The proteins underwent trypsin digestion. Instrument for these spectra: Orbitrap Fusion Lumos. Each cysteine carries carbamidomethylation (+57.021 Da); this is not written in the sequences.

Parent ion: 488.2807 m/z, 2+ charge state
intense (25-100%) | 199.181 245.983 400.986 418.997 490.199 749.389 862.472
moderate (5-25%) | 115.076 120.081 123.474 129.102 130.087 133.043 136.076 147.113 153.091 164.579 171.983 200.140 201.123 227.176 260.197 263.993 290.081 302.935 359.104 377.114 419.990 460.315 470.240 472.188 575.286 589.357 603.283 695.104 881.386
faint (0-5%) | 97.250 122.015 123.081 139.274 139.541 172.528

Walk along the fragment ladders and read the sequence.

Neutral precursor mass: 974.547 Da, from m/z 488.2807 at charge 2+.

y ladder, read from the C-terminal end, beginning with water plus a proton (19.018):
y1 147.113: +128.095 = K
y2 260.197: +113.084 = L/I
y4 460.315: +200.118 = a gap that may be L/I + S, or T + V (this step gives no order)
y5 589.357: +129.042 = E
y6 749.389: +160.032 = C(+57.02)
y7 862.472: +113.083 = L/I
From the last y ion up to MH+: 113.08 = L/I

b series read N-terminus first; origin at a proton (1.007):
b2 227.176: +226.169 = a mass that would fit L/I + L/I
b 603.283: +376.107 = a stretch of undetermined residues
Delta (MH+ - H2O - last b): 354.26 = a stretch of undetermined residues

Across the two ladders, b 603.283 to the complement of y 460.315: 87.04 = S
Across the two ladders, b 603.283 to the complement of y 260.197: 113.08 = L/I

The peptide in the match is ILCESLIK, at 974.547 Da by calculation. These steps cannot tell L from I.

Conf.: 0.99
Marked peaks:
129.102  y1-H2O
130.087  y1-NH3
133.043  Imm-C(cam)
147.113  y1
199.181  a2
201.123  int(SL)
227.176  b2
260.197  y2
290.081  int(CE)
359.104  int(CES-H2O)
377.114  int(CES)
460.315  y4
490.199  int(LCES)
575.286  a5
589.357  y5
603.283  b5
749.389  y6
862.472  y7